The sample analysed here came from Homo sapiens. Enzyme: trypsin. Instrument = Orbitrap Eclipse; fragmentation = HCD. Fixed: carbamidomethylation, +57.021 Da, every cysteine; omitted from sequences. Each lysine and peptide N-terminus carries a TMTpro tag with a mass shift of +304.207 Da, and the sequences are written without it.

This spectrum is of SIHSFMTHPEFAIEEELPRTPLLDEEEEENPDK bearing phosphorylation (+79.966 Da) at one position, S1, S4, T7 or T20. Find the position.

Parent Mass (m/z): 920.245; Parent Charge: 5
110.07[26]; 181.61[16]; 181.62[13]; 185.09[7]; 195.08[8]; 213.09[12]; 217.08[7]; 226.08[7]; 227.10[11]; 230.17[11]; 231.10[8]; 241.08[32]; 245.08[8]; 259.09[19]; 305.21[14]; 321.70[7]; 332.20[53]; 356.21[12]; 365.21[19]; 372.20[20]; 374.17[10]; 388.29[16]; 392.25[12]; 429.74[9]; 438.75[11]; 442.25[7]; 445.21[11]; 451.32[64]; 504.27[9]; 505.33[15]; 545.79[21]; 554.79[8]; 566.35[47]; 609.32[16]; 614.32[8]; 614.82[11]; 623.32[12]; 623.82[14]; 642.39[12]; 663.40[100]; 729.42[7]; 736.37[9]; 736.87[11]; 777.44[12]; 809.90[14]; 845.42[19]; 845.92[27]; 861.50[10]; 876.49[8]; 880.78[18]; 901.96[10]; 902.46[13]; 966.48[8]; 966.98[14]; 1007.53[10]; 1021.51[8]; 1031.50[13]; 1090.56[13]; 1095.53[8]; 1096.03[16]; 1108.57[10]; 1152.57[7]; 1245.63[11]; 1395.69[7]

What is seen for b8++ at 623.32, b11++ at 809.90 and b12++ at 845.42 fits T20 and does not fit T7. For b4++ at 365.21, b11++ at 809.90 and b12++ at 845.42, T20 gives a match and placement on S4 gives none. Localization to T20 is in line with b4++ at 365.21, b2 at 505.33 and b12++ at 845.42; localization to S1 is not. SIHSFMTHPEFAIEEELPRT[Phospho]PLLDEEEEENPDK, modified at T20.

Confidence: firm, 99%
What each peak is:
110.07  imm(H)
185.09  int(PD-CO)
213.09  int(PD)
217.08  int(DE-CO)
227.10  int(PE)
231.10  int(EE-CO)
241.08  int(EE-H2O)
245.08  int(DE)
259.09  int(EE)
305.21  cleaved tag
321.70  b3++
332.20  y3++
356.21  b4-H2O++
365.21  b4++
374.17  int(PEF)
392.25  b1
429.74  b5-H2O++
438.75  b5++
445.21  int(PEFA)
451.32  y1
504.27  b6++
505.33  b2
545.79  b7-H2O++
554.79  b7++
566.35  y2
614.32  b8-H2O++
614.82  b8-H2O++ 13C
623.32  b8++
623.82  b8++ 13C
642.39  b3
663.40  y3
729.42  b4
736.37  b10++
736.87  b10++ 13C
777.44  y4
809.90  b11++
845.42  b12++
845.92  b12++ 13C
876.49  b5
901.96  b13++
902.46  b13++ 13C
966.48  b14++
966.98  b14++ 13C
1007.53  b6
1090.56  b7-H2O
1095.53  b16++
1096.03  b16++ 13C
1108.57  b7
1245.63  b8